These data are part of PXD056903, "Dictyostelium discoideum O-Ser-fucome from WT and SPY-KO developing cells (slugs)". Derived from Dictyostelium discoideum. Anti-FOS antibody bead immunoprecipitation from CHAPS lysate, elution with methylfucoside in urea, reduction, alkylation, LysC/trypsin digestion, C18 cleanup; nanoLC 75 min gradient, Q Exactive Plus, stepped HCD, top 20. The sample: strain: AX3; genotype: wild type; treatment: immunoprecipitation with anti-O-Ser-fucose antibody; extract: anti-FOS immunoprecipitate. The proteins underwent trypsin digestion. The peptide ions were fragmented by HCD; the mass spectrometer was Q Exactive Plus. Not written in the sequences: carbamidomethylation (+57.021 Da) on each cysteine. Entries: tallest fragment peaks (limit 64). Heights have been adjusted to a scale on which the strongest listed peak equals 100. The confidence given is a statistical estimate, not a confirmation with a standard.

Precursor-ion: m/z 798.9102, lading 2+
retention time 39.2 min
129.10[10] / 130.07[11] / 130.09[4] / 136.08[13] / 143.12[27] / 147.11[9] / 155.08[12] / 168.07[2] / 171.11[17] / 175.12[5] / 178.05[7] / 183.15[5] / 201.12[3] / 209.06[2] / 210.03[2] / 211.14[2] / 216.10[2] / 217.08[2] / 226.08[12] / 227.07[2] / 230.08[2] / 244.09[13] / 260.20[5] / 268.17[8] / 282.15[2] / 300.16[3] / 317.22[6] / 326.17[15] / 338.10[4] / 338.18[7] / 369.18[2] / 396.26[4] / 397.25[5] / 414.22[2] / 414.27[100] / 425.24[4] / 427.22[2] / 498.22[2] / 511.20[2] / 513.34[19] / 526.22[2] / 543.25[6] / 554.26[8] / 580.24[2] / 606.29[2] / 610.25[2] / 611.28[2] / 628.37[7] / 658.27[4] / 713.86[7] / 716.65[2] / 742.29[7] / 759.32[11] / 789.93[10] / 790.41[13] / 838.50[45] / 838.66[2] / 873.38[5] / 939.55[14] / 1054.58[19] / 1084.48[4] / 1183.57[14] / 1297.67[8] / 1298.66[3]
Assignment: GLENEDTPLDVPGLK
How sure: almost certain
Molecular formula: C69H113N17O26; Calculated mass: 1595.8043 Da; Matched intensity: 79%; Cleavages seen: 11 of 14; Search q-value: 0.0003; Protein: Nuclear pore complex protein DDB_G0274915 (DDB_G0274915, Q555D2); Residues: 693-707; Species: Dictyostelium discoideum; Measured neutral mass: 1595.806 Da; Order not shown by the fragments: G1-L2, N4-E5, P8-L9
What each peak is:
129.10[10] "y1-H2O" / 130.07[11] "?" / 130.09[4] "y1-NH3" / 136.08[13] "?" / 143.12[27] "a2" / 147.11[9] "y1" / 155.08[12] "int PG" / 168.07[2] "?" / 171.11[17] "b2" / 175.12[5] "?" / 178.05[7] "?" / 183.15[5] "int PL-CO" / 201.12[3] "?" / 209.06[2] "?" / 210.03[2] "?" / 211.14[2] "int PL" / 216.10[2] "int EN-CO" / 217.08[2] "int DT" / 226.08[12] "int EN-H2O" / 227.07[2] "?" / 230.08[2] "?" / 244.09[13] "int EN" / 260.20[5] "y2" / 268.17[8] "int PGL" / 282.15[2] "b3-H2O" / 300.16[3] "b3" / 317.22[6] "y3" / 326.17[15] "int PLD" / 338.10[4] "?" / 338.18[7] "?" / 369.18[2] "int DVPG" / 396.26[4] "y4-H2O" / 397.25[5] "y4-NH3" / 414.22[2] "?" / 414.27[100] "y4" / 425.24[4] "int PLDV" / 427.22[2] "int DTPL" / 498.22[2] "?" / 511.20[2] "?" / 513.34[19] "y5" / 526.22[2] "b5-NH3" / 543.25[6] "b5" / 554.26[8] "?" / 580.24[2] "?" / 606.29[2] "?" / 610.25[2] "?" / 611.28[2] "?" / 628.37[7] "y6" / 658.27[4] "b6" / 713.86[7] "y13++" / 716.65[2] "?" / 742.29[7] "b7-NH3" / 759.32[11] "b7" / 789.93[10] "?" / 790.41[13] "?" / 838.50[45] "y8" / 838.66[2] "?" / 873.38[5] "?" / 939.55[14] "y9" / 1054.58[19] "y10" / 1084.48[4] "b10" / 1183.57[14] "b11" / 1297.67[8] "y12" / 1298.66[3] "?"